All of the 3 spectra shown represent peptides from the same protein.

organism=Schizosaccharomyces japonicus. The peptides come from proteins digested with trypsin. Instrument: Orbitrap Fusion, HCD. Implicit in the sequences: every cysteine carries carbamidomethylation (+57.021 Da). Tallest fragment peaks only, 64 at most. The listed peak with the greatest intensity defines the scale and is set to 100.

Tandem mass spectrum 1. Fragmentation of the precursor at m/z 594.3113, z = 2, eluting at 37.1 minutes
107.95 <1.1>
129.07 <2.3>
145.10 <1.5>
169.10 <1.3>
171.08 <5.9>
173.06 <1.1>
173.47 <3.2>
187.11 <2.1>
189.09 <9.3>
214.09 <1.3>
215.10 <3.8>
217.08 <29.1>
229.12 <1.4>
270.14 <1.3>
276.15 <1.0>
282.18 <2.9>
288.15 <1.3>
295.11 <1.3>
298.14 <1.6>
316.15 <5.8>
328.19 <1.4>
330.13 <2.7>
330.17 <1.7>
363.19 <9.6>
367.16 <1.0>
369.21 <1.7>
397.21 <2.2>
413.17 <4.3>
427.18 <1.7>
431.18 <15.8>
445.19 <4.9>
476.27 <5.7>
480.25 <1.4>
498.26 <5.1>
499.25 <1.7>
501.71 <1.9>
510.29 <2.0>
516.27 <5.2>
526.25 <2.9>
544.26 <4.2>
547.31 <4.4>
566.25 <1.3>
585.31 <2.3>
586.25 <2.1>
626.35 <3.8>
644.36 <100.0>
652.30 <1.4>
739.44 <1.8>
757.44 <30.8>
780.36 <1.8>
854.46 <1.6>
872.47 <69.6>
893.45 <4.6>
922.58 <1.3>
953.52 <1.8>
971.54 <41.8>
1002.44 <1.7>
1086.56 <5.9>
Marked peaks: int(PA) = 169.10; int(DV-CO) = 187.11; a2 = 189.09; int(DV) = 215.10; b2 = 217.08; int(DL) = 229.12; y2 = 276.15; int(LPA) = 282.18; a3 = 288.15; b3-H2O = 298.14; b3 = 316.15; int(VDL) = 328.19; int(DVD) = 330.13; int(LSE) = 330.17; y3 = 363.19; int(PALS) = 369.21; int(DLPA) = 397.21; b4-H2O = 413.17; b4 = 431.18; y4 = 476.27; int(PALSE) = 498.26; a5 = 516.27; b5-H2O = 526.25; b5 = 544.26; y5 = 547.31; precursor-H2O^2+ = 585.31; y6-H2O = 626.35; y6 = 644.36; y7-H2O = 739.44; y7 = 757.44; y8-H2O = 854.46; y8 = 872.47; y9-H2O = 953.52; y9 = 971.54; y10 = 1086.56
Hits: {"TDVDLPALSEK": "99%"}

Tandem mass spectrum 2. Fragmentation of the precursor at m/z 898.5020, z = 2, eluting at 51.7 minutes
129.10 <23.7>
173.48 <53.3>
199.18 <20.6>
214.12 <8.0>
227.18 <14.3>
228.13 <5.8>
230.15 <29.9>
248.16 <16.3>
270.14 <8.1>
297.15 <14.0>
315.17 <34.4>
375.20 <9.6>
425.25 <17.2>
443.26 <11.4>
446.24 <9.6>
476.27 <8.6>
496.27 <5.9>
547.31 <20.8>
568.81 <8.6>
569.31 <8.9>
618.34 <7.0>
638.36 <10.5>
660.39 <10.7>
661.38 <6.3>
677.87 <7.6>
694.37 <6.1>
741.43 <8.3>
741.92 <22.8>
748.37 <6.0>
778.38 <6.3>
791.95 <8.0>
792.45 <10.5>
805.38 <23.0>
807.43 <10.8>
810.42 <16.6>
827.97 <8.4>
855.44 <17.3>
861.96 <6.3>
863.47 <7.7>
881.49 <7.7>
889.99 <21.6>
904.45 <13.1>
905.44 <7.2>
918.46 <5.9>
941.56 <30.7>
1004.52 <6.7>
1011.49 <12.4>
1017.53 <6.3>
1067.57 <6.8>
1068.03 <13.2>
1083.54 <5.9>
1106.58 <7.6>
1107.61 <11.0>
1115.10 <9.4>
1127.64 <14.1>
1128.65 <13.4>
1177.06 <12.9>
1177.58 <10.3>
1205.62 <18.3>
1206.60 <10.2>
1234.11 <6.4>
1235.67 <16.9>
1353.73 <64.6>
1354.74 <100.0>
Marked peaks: y1-H2O = 129.10; b3 = 214.12; y2-H2O = 230.15; y2 = 248.16; b4-H2O = 297.15; b4 = 315.17; b5-H2O = 425.25; b5 = 443.26; y4 = 476.27; y5 = 547.31; b11^2+ = 568.81; b11^2+ 13C = 569.31; y6 = 660.39; y13^2+ = 741.43; y14^2+ = 791.95; y14^2+ 13C = 792.45; b8 = 855.44; precursor-NH3^2+ = 889.99; y9 = 941.56; y10 = 1127.64; y12 = 1353.73; y12 13C = 1354.74
Hits: {"AAATKPEWPLAIALDTK": "99%"}
Further peaks fit a co-eluting peptide: NLFALLGEDTPSEAPAAETKPTPAPR (3+), giving b2 = 228.13; b3 = 375.20; b4 = 446.24; y6 = 638.36; y12 = 1235.67

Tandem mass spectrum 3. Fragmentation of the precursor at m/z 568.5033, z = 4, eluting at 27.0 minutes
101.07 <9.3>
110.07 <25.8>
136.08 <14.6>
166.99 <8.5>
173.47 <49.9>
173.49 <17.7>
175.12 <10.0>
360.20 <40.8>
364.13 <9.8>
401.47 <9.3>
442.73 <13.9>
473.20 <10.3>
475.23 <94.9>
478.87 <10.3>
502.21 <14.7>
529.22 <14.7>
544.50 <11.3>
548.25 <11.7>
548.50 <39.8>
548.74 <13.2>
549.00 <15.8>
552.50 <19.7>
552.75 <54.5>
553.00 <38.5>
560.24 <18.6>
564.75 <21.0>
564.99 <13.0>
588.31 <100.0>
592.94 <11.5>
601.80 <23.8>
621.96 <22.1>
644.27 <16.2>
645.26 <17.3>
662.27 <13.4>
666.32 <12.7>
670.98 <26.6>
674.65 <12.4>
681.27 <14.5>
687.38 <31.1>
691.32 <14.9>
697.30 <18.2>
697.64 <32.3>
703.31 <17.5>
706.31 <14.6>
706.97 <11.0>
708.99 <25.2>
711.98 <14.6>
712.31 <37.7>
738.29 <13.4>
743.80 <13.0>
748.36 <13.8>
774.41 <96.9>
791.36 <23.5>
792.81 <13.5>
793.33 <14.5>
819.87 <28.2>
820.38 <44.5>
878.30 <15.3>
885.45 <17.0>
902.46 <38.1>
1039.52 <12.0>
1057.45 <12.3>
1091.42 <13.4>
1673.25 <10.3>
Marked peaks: immonium Q = 101.07; immonium H = 110.07; immonium Y = 136.08; y1 = 175.12; y3 = 360.20; y8-H2O^2+ = 442.73; y4 = 475.23; precursor-CH4SO^4+ = 552.50; y5 = 588.31; y10^2+ = 601.80; y11^2+ = 666.32; y6 = 687.38; y7 = 774.41; y13^2+ = 791.36; b13^2+ = 792.81; y14^2+ = 819.87; y14^2+ 13C = 820.38; y8-NH3 = 885.45; y8 = 902.46; y9 = 1039.52
Hits: {"M[Oxidation]NFSHGSYEYHQSVIDNAR": "99%"}

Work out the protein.
Pyruvate kinase (pyk1, B6K173).

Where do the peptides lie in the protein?
MNFSHGSYEYHQSVIDNAR (57-75), AAATKPEWPLAIALDTK (77-93), TDVDLPALSEK (191-201).

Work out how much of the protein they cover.
Of 511 residues, they cover 47 (9%).